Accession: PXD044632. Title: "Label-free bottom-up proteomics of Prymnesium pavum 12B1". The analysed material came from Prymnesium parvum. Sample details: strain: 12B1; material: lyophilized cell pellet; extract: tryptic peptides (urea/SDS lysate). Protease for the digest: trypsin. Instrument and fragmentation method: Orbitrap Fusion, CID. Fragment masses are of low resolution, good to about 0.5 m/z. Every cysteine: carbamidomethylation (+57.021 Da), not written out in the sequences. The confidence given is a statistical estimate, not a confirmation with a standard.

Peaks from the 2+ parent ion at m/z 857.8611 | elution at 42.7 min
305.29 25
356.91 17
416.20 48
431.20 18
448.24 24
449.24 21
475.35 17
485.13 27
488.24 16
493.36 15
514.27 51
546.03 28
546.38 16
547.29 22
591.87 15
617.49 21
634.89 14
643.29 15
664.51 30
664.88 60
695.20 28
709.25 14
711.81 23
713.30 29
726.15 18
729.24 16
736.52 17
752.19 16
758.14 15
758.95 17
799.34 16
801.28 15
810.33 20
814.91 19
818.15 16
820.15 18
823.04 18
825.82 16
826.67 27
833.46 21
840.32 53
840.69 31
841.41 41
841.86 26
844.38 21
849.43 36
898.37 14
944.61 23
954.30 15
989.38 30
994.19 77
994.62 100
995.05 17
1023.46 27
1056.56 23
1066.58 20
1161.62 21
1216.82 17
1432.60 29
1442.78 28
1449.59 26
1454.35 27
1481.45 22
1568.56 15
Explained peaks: y5 (475.35) | y6 +A (546.03) | y7 +A (617.49) | y10 +DQE (989.38) | b6 (726.15) | b15 (1568.56) | y8-17 (729.24) | b6-17 (709.25)
Putative peptide: SM[Oxidation]FESQDQEAADAAAK (probable)
Elemental formula: C69H107N19O30S; Explained intensity: 10%; Bonds covered: 5 of 15; Observed mass: 1713.708 Da; Order not fixed by the main ion series: S1-Q6, D7-E9, D12-A15